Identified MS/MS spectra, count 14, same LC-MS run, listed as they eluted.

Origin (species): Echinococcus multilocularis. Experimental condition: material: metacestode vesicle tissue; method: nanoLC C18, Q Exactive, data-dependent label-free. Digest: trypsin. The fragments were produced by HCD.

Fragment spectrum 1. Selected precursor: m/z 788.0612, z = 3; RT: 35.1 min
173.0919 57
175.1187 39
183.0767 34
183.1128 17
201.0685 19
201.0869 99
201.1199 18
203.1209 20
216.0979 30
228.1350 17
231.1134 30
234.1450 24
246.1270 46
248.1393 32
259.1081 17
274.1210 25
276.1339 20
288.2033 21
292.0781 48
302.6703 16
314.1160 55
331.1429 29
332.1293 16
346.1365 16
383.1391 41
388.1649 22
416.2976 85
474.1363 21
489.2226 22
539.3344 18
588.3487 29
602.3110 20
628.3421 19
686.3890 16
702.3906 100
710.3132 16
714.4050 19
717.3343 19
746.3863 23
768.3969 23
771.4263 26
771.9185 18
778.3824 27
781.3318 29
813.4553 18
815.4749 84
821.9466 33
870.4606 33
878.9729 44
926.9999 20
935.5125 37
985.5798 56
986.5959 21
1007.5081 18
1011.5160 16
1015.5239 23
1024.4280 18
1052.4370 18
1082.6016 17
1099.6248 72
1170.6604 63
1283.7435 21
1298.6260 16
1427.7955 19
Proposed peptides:
#1 EAMC[+57.0215]LNTNGSLANGLINGDLRK via the M+1 peak, almost certain
Modifications: carbamidomethylation on C4; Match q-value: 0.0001
Ion assignments:
416.2976,y3
588.3487,y5
702.3906,y6
815.4749,y7
985.5798,y9
1099.6248,y10
1170.6604,y11
1283.7435,y12
1427.7955,y14
714.4050,y14++
771.4263,y15++
821.9466,y16++
878.9729,y17++
935.5125,y18++
1015.5239,y19++
201.0869,b2
332.1293,b3
1082.6016,y10-NH3
870.4606,y17-NH3++
926.9999,y18-NH3++
183.0767,b2-H2O
314.1160,b3-H2O
173.0919,a2
216.0979,int. NT
228.1350,int. LN
246.1270,int. C[+57.0215]L-CO
274.1210,int. C[+57.0215]L
292.0781,int. MC[+57.0215]
388.1649,int. C[+57.0215]LN

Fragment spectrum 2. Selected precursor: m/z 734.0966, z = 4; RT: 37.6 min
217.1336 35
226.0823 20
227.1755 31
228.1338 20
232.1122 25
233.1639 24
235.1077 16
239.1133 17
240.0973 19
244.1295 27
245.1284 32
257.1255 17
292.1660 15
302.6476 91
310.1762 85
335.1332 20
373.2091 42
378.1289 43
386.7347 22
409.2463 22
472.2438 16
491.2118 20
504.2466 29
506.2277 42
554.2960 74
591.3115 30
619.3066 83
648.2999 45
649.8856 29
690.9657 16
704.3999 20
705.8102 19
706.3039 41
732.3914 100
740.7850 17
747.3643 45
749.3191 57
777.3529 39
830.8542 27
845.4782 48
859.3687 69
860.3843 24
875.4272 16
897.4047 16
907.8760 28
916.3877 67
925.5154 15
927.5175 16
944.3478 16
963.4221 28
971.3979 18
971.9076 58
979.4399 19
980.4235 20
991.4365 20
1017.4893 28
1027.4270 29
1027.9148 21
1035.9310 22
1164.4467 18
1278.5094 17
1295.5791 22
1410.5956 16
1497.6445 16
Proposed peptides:
#1 IIKDDFLQQNGYSDYDRFC[+57.0215]PFYK via the M+1 peak, almost certain
Modifications: carbamidomethylation on C19; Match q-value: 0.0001
Ion assignments:
310.1762,y2
554.2960,y4
1017.4893,y7
1295.5791,y9
648.2999,y9++
1410.5956,y10
705.8102,y10++
1497.6445,y11
749.3191,y11++
830.8542,y12++
859.3687,y13++
916.3877,y14++
980.4235,y15++
227.1755,b2
732.3914,b6
845.4782,b7
292.1660,y2-H2O
907.8760,y14-NH3++
971.3979,y15-H2O++
971.9076,y15-NH3++
1035.9310,y16-NH3++
704.3999,a6
217.1336,int. PF-CO
244.1295,int. KD
245.1284,int. PF
257.1255,int. QQ
335.1332,int. NGY
378.1289,int. DDF
491.2118,int. DDFL
504.2466,int. DFLQ
506.2277,int. KDDF

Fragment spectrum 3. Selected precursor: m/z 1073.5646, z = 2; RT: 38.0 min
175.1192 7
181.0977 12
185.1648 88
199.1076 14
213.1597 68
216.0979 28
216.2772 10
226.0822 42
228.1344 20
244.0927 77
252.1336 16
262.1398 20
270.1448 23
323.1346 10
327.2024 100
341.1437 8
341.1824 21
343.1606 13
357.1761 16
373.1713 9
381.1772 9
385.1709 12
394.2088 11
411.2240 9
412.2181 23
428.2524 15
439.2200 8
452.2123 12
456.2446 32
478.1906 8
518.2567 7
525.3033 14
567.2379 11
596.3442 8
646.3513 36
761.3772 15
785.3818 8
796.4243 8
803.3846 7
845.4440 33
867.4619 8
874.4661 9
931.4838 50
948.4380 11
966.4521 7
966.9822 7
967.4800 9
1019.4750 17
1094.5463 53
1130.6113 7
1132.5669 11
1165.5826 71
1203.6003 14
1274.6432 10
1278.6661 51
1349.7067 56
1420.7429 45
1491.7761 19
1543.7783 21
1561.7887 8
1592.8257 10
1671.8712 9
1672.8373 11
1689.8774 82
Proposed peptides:
#1 VINEPTAAALAYGLDRVEDK via the M+1 peak, almost certain
Modifications: none; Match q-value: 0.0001
Ion assignments:
262.1398,y2
646.3513,y5
761.3772,y6
874.4661,y7
931.4838,y8
1094.5463,y9
1165.5826,y10
1278.6661,y11
1349.7067,y12
1420.7429,y13
1491.7761,y14
1592.8257,y15
1689.8774,y16
845.4440,y16++
966.9822,y18++
213.1597,b2
327.2024,b3
456.2446,b4
796.4243,b8
867.4619,b9
373.1713,y3-H2O
1671.8712,y16-H2O
439.2200,b4-NH3
185.1648,a2
428.2524,a4
181.0977,int. PT-H2O
199.1076,int. PT
216.0979,int. NE-CO
226.0822,int. NE-H2O
228.1344,int. IN
244.0927,int. NE
252.1336,int. PTA-H2O
270.1448,int. PTA
323.1346,int. NEP-H2O
341.1437,int. NEP
341.1824,int. PTAA
357.1761,int. INE
412.2181,int. PTAAA
525.3033,int. PTAAAL
967.4800,y18++ iso1

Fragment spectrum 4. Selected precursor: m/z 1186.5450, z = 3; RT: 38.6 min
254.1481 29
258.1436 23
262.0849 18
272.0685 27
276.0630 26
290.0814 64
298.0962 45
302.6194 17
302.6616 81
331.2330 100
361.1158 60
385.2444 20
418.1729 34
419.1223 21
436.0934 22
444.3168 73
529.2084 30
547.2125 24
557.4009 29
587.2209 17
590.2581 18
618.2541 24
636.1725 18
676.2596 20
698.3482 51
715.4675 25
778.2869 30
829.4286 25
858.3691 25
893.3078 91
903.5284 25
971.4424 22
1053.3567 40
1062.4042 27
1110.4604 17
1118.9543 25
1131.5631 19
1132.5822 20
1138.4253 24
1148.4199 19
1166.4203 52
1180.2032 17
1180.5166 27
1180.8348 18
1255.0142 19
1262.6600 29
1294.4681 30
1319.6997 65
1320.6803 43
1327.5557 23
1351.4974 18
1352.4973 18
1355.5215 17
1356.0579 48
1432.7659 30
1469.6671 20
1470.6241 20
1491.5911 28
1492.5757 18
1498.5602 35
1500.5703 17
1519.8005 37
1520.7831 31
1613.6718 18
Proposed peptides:
#1 KEC[+57.0215]EAC[+57.0215]DC[+57.0215]LQGFQLC[+57.0215]HSLGGGTGSGMGTLLIAK via the M+2 peak, almost certain
Modifications: carbamidomethylation on C3, carbamidomethylation on C6, carbamidomethylation on C8 and carbamidomethylation on C15; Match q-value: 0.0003
Ion assignments:
331.2330,y3
444.3168,y4
557.4009,y5
715.4675,y7
903.5284,y9
1262.6600,y14
1319.6997,y15
1432.7659,y16
1519.8005,y17
1131.5631,y23++
1469.6671,y28++
258.1436,b2
418.1729,b3
547.2125,b4
618.2541,b5
778.2869,b6
893.3078,b7
1053.3567,b8
1166.4203,b9
1294.4681,b10
1351.4974,b11
676.2596,b11++
1498.5602,b12
1062.4042,b17++
1118.9543,b18++
1255.0142,b22++
529.2084,b4-H2O
1148.4199,b9-H2O
1110.4604,b18-NH3++
1491.5911,b28-NH3++
590.2581,a5
1138.4253,a9
1180.2032,prec-NH3+++
262.0849,int. EC[+57.0215]-CO
272.0685,int. EC[+57.0215]-H2O
276.0630,int. C[+57.0215]D
290.0814,int. EC[+57.0215]
298.0962,int. C[+57.0215]H
361.1158,int. C[+57.0215]EA
385.2444,int. GTLL
419.1223,int. EC[+57.0215]E
436.0934,int. C[+57.0215]DC[+57.0215]
1352.4973,b11 iso1

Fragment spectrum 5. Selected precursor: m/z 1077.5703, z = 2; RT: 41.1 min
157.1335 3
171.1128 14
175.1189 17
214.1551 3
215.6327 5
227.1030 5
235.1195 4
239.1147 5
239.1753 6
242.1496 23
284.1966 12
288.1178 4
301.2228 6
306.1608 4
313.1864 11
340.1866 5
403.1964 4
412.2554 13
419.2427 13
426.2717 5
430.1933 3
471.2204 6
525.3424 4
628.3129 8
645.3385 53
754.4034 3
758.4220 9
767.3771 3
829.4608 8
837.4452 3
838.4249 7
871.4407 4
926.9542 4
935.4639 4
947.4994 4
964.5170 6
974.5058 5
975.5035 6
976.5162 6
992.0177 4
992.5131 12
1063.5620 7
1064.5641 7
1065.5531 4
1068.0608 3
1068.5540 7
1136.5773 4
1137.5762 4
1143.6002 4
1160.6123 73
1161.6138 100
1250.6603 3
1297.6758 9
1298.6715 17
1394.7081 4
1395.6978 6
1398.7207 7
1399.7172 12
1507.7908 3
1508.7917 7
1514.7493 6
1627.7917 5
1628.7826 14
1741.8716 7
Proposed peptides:
#1 VAIQLNDTHPSFAIPELMR via the M+2 peak, almost certain
Modifications: none; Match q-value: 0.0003
Ion assignments:
175.1189,y1
306.1608,y2
419.2427,y3
645.3385,y5
758.4220,y6
829.4608,y7
1063.5620,y9
1160.6123,y10
1297.6758,y11
1398.7207,y12
1627.7917,y14
171.1128,b2
284.1966,b3
412.2554,b4
525.3424,b5
754.4034,b7
992.5131,b9
1394.7081,b13
1507.7908,b14
628.3129,y5-NH3
837.4452,b8-H2O
838.4249,b8-NH3
974.5058,b9-H2O
964.5170,a9
1068.0608,prec-NH3++
214.1551,int. IQ-CO
227.1030,int. PE
235.1195,int. HP
239.1147,int. TH
242.1496,int. IQ
313.1864,int. AIQ
340.1866,int. IPE
403.1964,int. PSFA
426.2717,int. AIQL
471.2204,int. QLND
975.5035,b9-H2O iso1
1064.5641,y9 iso1
1068.5540,prec-NH3++ iso1
1161.6138,y10 iso1
1298.6715,y11 iso1
1399.7172,y12 iso1
1508.7917,b14 iso1
1628.7826,y14 iso1

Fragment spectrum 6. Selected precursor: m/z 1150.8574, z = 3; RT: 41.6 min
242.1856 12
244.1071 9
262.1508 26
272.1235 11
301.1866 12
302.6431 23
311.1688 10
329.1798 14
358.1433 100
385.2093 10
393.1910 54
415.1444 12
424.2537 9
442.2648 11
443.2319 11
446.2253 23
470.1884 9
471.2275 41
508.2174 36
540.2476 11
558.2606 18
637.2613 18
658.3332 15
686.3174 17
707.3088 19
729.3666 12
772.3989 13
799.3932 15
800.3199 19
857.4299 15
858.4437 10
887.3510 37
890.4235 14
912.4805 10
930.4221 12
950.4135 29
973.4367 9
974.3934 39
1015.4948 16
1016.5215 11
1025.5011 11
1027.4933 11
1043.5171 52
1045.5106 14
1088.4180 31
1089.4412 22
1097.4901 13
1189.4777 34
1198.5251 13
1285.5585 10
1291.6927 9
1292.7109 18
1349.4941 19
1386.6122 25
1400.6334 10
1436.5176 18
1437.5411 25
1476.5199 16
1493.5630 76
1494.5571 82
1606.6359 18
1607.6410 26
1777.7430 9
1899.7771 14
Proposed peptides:
#1 LKSEAEAAGWPMEISAGLIGSC[+57.0215]TNSSYEDMSR via the M+3 peak, almost certain
Modifications: carbamidomethylation on C22; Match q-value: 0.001
Ion assignments:
262.1508,y2
393.1910,y3
508.2174,y4
637.2613,y5
800.3199,y6
887.3510,y7
974.3934,y8
1088.4180,y9
1189.4777,y10
1349.4941,y11
1436.5176,y12
1493.5630,y13
1606.6359,y14
242.1856,b2
658.3332,b6
729.3666,b7
857.4299,b9
1043.5171,b10
1400.6334,b13
1476.5199,y13-NH3
1386.6122,y26-H2O++
1025.5011,b10-H2O
244.1071,int. GW
272.1235,int. AEA
329.1798,int. ISAG
358.1433,int. PME
471.2275,int. PMEI
1494.5571,y13 iso1
1607.6410,y14 iso1

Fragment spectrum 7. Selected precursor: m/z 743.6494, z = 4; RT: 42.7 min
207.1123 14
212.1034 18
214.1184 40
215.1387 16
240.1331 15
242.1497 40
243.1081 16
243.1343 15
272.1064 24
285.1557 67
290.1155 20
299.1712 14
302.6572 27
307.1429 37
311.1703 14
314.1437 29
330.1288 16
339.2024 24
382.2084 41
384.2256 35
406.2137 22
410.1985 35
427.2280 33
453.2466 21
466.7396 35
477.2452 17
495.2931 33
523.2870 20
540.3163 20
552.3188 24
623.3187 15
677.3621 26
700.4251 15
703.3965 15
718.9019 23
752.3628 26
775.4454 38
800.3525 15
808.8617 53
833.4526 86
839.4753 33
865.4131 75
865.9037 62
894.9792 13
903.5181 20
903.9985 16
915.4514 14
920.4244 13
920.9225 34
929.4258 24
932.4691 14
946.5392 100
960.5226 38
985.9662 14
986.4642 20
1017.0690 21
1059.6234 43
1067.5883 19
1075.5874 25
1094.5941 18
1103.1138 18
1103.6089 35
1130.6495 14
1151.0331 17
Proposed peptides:
#1 MGTAYLQATLNQQLTNHIRDTLPTLR via the M+2 peak, highly likely
Modifications: none; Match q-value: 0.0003
Ion assignments:
700.4251,y6
718.9019,y12++
775.4454,y13++
839.4753,y14++
960.5226,y16++
1017.0690,y17++
1067.5883,y18++
1103.1138,y19++
290.1155,b3
894.9792,y15-NH3++
1094.5941,y19-NH3++
272.1064,b3-H2O
920.4244,b9-NH3
1103.6089,y19++ iso1

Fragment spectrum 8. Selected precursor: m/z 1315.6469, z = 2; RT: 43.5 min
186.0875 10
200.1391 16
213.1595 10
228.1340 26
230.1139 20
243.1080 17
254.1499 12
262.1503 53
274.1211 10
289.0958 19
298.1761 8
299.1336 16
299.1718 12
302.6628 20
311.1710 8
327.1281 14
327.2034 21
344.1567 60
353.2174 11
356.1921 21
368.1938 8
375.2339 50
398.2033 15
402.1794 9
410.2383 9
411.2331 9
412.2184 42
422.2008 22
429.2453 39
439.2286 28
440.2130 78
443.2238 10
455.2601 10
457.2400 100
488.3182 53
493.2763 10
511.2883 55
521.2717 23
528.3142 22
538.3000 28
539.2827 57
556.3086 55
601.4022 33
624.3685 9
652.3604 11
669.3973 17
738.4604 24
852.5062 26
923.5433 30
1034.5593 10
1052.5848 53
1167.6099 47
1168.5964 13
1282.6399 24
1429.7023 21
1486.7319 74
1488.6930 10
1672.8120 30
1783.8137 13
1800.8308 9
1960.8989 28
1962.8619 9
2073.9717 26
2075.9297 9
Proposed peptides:
#1 TGANLVIC[+57.0215]QWGFDDEANHLLLSR via the M+1 peak, almost certain
Modifications: carbamidomethylation on C8; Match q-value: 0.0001
Ion assignments:
262.1503,y2
375.2339,y3
488.3182,y4
601.4022,y5
738.4604,y6
852.5062,y7
923.5433,y8
1052.5848,y9
1167.6099,y10
1282.6399,y11
1429.7023,y12
1486.7319,y13
1672.8120,y14
1960.8989,y16
2073.9717,y17
230.1139,b3
344.1567,b4
457.2400,b5
556.3086,b6
669.3973,b7
327.1281,b4-NH3
439.2286,b5-H2O
440.2130,b5-NH3
538.3000,b6-H2O
539.2827,b6-NH3
652.3604,b7-NH3
429.2453,a5
528.3142,a6
186.0875,int. AN
200.1391,int. NL-CO
213.1595,int. LV
228.1340,int. NL
243.1080,int. GAN
274.1211,int. IC[+57.0215]
289.0958,int. C[+57.0215]Q
299.1718,int. ANL
327.2034,int. NLV
356.1921,int. GANL
402.1794,int. IC[+57.0215]Q

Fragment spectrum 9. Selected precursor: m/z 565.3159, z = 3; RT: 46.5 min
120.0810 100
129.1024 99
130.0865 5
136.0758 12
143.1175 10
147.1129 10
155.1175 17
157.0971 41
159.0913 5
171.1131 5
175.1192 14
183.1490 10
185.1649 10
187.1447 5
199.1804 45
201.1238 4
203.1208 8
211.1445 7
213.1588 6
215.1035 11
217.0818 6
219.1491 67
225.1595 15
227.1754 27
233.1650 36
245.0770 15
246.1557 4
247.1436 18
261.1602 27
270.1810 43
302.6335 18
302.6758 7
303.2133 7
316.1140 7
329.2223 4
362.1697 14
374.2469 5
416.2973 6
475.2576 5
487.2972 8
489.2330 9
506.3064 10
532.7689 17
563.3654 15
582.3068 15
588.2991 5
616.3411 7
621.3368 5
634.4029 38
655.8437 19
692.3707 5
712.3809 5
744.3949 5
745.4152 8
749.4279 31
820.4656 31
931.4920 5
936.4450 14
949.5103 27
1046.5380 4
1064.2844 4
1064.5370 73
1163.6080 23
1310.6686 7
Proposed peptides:
#1 GVLLFVDEADAFLRK via the M+1 peak, almost certain
Modifications: none; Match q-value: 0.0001
Ion assignments:
147.1129,y1
303.2133,y2
416.2973,y3
563.3654,y4
634.4029,y5
749.4279,y6
820.4656,y7
949.5103,y8
475.2576,y8++
1064.5370,y9
532.7689,y9++
1163.6080,y10
582.3068,y10++
1310.6686,y11
655.8437,y11++
712.3809,y12++
157.0971,b2
270.1810,b3
130.0865,y1-NH3
931.4920,y8-H2O
129.1024,a2
185.1649,int. VL-CO
199.1804,int. LL-CO
213.1588,int. VL
215.1035,int. VD
217.0818,int. DE-CO
219.1491,int. FV-CO
227.1754,int. LL
233.1650,int. LF-CO
245.0770,int. DE
247.1436,int. FV
261.1602,int. LF
316.1140,int. DEA
362.1697,int. FVD
120.0810,immonium F

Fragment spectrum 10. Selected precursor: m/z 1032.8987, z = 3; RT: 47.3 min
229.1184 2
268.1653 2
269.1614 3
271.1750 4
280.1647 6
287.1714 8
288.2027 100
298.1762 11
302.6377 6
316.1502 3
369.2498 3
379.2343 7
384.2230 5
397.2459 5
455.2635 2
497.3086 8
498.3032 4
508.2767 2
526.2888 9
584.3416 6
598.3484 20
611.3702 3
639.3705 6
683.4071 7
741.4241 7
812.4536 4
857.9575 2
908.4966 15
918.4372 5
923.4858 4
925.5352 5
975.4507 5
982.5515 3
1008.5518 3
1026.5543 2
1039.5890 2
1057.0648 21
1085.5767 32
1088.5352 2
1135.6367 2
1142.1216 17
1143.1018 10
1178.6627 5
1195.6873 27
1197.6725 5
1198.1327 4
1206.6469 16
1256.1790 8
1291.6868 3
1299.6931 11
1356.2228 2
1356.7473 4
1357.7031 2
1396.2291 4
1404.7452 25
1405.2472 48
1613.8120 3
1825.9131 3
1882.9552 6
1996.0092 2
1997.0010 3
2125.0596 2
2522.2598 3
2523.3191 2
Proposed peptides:
#1 TGKPLSVELGPGIMGSIFDGIQRPLQDIR via the M+2 peak, almost certain
Modifications: none; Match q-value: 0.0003
Ion assignments:
288.2027,y2
741.4241,y6
1195.6873,y10
598.3484,y10++
857.9575,y15++
923.4858,y16++
1008.5518,y18++
1057.0648,y19++
1085.5767,y20++
1142.1216,y21++
1206.6469,y22++
1256.1790,y23++
1299.6931,y24++
1356.2228,y25++
1404.7452,y26++
287.1714,b3
384.2230,b4
497.3086,b5
584.3416,b6
683.4071,b7
812.4536,b8
925.5352,b9
982.5515,b10
271.1750,y2-NH3
1178.6627,y10-NH3
1198.1327,y22-NH3++
1396.2291,y26-NH3++
269.1614,b3-H2O
908.4966,b9-NH3
1882.9552,b19-NH3
1026.5543,prec-NH3+++
229.1184,int. VE
268.1653,int. LGP
280.1647,int. PLS-H2O
298.1762,int. PLS
316.1502,int. SVE
397.2459,int. PLSV
526.2888,int. PLSVE
639.3705,int. PLSVEL
1405.2472,y26++ iso1

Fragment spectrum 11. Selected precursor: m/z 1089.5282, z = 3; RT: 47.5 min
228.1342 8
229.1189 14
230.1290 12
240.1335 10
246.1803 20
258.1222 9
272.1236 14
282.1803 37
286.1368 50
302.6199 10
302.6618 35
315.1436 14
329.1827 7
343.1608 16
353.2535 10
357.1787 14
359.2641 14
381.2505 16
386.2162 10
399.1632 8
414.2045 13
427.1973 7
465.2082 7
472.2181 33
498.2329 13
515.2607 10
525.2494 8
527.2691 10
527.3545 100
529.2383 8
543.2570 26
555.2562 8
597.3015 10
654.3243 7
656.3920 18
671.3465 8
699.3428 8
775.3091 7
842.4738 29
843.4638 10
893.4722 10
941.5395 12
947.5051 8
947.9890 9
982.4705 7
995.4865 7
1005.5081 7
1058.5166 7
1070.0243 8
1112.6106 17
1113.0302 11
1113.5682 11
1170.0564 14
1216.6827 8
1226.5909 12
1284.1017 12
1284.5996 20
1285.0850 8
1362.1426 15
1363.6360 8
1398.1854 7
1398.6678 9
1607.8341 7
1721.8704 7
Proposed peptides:
#1 GEVWAGVDINSEDTADNFEKFVWEPALVK via the M+1 peak, almost certain
Modifications: none; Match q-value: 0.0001
Ion assignments:
246.1803,y2
359.2641,y3
527.3545,y5
656.3920,y6
842.4738,y7
941.5395,y8
1216.6827,y10
1721.8704,y14
947.5051,y16++
1113.0302,y19++
1170.0564,y20++
1226.5909,y21++
1284.1017,y22++
1362.1426,y24++
286.1368,b3
472.2181,b4
543.2570,b5
699.3428,b7
525.2494,b5-H2O
515.2607,a5
671.3465,a7
228.1342,int. IN
229.1189,int. EV
230.1290,int. WA-CO
258.1222,int. WA
272.1236,int. GVD
282.1803,int. PAL
315.1436,int. WAG
343.1608,int. DIN
381.2505,int. PALV
1284.5996,y22++ iso1

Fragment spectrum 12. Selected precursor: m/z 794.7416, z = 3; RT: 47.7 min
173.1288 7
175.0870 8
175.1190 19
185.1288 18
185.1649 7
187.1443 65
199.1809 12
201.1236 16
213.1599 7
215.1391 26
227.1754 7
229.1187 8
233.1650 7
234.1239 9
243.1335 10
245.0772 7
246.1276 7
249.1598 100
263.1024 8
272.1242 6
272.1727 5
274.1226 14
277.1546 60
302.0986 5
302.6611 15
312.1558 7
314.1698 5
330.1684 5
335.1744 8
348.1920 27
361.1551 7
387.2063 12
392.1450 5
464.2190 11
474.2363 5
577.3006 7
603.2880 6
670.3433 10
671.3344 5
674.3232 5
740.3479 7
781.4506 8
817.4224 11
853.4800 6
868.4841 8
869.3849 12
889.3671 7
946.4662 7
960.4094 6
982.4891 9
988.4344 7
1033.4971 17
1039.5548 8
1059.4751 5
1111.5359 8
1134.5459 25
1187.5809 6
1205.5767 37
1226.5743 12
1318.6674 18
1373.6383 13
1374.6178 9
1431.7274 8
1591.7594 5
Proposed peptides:
#1 YLALESLC[+57.0215]LLATSEFSHEAVK via the M+1 peak, almost certain
Modifications: carbamidomethylation on C8; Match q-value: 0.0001
Ion assignments:
670.3433,y6
817.4224,y7
946.4662,y8
1033.4971,y9
1134.5459,y10
1205.5767,y11
603.2880,y11++
1318.6674,y12
1431.7274,y13
1591.7594,y14
277.1546,b2
348.1920,b3
1187.5809,y11-H2O
249.1598,a2
173.1288,int. SL-CO
185.1288,int. LA
199.1809,int. LL-CO
201.1236,int. SL
215.1391,int. LE-CO
227.1754,int. LL
243.1335,int. LE
246.1276,int. LC[+57.0215]-CO
274.1226,int. LC[+57.0215]
312.1558,int. LES-H2O
314.1698,int. ALE
330.1684,int. LES
361.1551,int. SLC[+57.0215]
387.2063,int. LC[+57.0215]L
474.2363,int. SLC[+57.0215]L

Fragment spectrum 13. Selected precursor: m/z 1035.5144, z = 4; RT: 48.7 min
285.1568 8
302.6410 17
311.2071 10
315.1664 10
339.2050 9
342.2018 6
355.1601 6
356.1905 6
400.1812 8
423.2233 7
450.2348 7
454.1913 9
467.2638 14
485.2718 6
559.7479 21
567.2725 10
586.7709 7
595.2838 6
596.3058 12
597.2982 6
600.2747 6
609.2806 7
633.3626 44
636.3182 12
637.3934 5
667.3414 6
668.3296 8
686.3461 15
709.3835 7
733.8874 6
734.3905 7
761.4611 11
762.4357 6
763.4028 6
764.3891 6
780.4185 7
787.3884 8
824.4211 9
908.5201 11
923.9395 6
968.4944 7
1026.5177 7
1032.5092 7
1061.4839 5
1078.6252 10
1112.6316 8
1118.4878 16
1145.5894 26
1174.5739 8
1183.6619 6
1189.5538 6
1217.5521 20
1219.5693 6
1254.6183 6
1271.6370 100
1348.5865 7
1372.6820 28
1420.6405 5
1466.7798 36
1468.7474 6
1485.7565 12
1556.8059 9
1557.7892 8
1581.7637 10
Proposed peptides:
#1 LREATDTC[+57.0215]NGVMASLNLPAAVQEIDGSEDAVFKPLFEK via the M+3 peak, highly likely
Modifications: carbamidomethylation on C8; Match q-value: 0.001
Ion assignments:
423.2233,y3
633.3626,y5
761.4611,y6
908.5201,y7
1078.6252,y9
1466.7798,y13
733.8874,y13++
1581.7637,y14
1145.5894,y21++
686.3461,b6
787.3884,b7
1061.4839,b9
1118.4878,b10
559.7479,b10++
1217.5521,b11
609.2806,b11++
1348.5865,b12
923.9395,b17++
668.3296,b6-H2O
600.2747,b11-H2O++
1189.5538,a11
315.1664,int. SLN
339.2050,int. PAAV
467.2638,int. PAAVQ
596.3058,int. PAAVQE
734.3905,y13++ iso1

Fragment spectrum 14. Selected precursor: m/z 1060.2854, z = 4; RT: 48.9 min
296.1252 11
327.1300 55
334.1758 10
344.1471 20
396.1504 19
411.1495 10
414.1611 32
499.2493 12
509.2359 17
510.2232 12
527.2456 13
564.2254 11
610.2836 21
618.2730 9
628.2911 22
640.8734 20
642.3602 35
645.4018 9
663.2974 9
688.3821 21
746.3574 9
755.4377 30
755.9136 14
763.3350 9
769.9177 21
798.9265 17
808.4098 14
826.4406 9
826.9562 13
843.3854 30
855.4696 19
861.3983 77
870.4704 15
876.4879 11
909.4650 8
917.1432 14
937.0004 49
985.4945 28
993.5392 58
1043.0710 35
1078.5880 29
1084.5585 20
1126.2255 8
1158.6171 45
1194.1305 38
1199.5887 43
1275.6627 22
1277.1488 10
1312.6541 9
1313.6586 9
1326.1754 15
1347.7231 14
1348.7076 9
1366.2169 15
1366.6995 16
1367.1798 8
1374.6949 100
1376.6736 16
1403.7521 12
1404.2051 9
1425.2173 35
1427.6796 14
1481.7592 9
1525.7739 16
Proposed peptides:
#1 GYLDDPTVPNDSITPTYAC[+57.0215]AVLYISNDRWHGVPFILR via the M+2 peak, highly likely
Modifications: carbamidomethylation on C19; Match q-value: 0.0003
Ion assignments:
645.4018,y5
640.8734,y10++
798.9265,y13++
855.4696,y14++
937.0004,y15++
993.5392,y16++
1043.0710,y17++
1078.5880,y18++
1158.6171,y19++
1194.1305,y20++
1275.6627,y21++
1326.1754,y22++
1374.6949,y23++
1425.2173,y24++
1481.7592,y25++
334.1758,b3
564.2254,b5
861.3983,b8
1366.2169,y23-NH3++
843.3854,b8-H2O
327.1300,int. PND
344.1471,int. LDD
414.1611,int. PNDS
527.2456,int. PNDSI
628.2911,int. PNDSIT